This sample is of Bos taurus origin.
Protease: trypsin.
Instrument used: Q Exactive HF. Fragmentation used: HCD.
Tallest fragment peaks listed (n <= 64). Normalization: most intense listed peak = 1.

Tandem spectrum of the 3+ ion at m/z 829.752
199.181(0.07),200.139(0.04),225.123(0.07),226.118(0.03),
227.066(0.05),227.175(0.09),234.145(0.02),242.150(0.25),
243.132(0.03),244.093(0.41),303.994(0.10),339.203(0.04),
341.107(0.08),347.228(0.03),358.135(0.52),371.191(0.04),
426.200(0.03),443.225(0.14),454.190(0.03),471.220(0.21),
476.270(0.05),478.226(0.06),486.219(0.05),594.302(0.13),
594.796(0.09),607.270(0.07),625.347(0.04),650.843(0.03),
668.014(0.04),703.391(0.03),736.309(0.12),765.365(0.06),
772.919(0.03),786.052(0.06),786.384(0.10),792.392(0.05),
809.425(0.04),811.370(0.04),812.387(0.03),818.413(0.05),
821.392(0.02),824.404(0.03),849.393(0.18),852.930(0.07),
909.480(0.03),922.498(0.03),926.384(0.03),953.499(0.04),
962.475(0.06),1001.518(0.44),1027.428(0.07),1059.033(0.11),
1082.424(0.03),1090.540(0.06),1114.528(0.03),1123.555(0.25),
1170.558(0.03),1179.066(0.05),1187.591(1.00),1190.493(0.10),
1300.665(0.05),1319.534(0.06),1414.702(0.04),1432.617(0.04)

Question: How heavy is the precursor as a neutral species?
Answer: Neutral mass = 3 × (m/z − 1.00728) = 2486.234 Da.

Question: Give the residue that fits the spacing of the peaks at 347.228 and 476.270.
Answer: With a residue mass of 129.043, glutamate (E) matches the gap of 129.042.

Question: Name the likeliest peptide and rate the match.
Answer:
1) IQEDPSLC[+57.0215]GDRPSVSAVTVELSK (prob. 0.99)

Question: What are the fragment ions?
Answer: 225.123 -> b2-NH3, 234.145 -> y2, 242.150 -> b2, 243.132 -> internal EL, 347.228 -> y3, 371.191 -> b3, 476.270 -> y4, 486.219 -> b4, 772.919 -> y15^2, 812.387 -> b15-H2O^2, 821.392 -> b15^2, 852.930 -> y16^2, 909.480 -> y17^2, 926.384 -> b8-NH3, 1001.518 -> y19^2, 1059.033 -> y20^2, 1123.555 -> y21^2, 1179.066 -> y22-NH3^2, 1187.591 -> y22^2

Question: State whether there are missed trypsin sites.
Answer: Missed sites: 0.

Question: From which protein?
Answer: COMM domain containing 9 (COMMD9, A0AAA9SY74), residues 180 to 202.

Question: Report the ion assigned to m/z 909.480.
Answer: At m/z 909.480 the ion is y17^2, which denotes the last 17 residues (LCGDRPSVSAVTVELSK), charge 2+.